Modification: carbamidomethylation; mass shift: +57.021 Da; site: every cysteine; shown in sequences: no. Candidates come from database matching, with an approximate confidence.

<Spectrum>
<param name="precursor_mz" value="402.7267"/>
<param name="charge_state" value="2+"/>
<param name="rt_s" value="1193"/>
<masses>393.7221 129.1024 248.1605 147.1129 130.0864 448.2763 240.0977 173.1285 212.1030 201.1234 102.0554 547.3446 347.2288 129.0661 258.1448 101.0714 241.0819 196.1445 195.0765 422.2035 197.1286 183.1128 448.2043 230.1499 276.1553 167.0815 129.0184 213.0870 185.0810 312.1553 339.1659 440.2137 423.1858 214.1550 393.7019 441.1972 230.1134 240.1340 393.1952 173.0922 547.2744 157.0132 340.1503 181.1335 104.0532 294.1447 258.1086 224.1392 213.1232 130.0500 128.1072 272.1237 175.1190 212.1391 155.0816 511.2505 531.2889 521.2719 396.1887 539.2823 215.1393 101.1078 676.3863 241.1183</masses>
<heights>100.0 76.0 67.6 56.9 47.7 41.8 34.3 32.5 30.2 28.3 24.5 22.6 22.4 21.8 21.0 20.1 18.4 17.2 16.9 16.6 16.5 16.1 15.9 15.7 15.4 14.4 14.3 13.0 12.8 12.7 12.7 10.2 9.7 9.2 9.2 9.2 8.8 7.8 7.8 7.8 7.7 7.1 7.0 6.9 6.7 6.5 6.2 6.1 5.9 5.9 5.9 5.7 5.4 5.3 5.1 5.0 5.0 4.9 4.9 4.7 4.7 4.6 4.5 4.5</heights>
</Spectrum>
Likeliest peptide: QEVTVTK, probability 99%
Modifications: none
Bonds covered: 6 of 6
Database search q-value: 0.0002
Protein: Bm6544 (Bm6544, A0A0I9N4S2)
Protein positions: 526-532
Species: Brugia malayi
Neutral mass: 803.439 Da
Peak assignments:
393.7221	parent-18^2+
129.1024	y1-18
248.1605	y2
147.1129	y1
130.0864	y1-17
448.2763	y4
240.0977	b2-18
173.1285	internal-VT-28
201.1234	internal-VT
102.0554	imm(E)
547.3446	y5
347.2288	y3
101.0714	a1
241.0819	b2-17
183.1128	internal-VT-18
230.1499	y2-18
339.1659	b3-18
440.2137	b4-18
441.1972	b4-17
230.1134	a2
340.1503	b3-17
258.1086	b2
539.2823	b5-18
101.1078	imm(K)
676.3863	y6

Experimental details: The sample was taken from Brugia malayi. The sample: material: whole worms; time: adult male; treatment: PNGase F deglycosylation in 18O water; extract: total tryptic peptides (no enrichment). The digest was prepared with trypsin. Instrument: Q Exactive.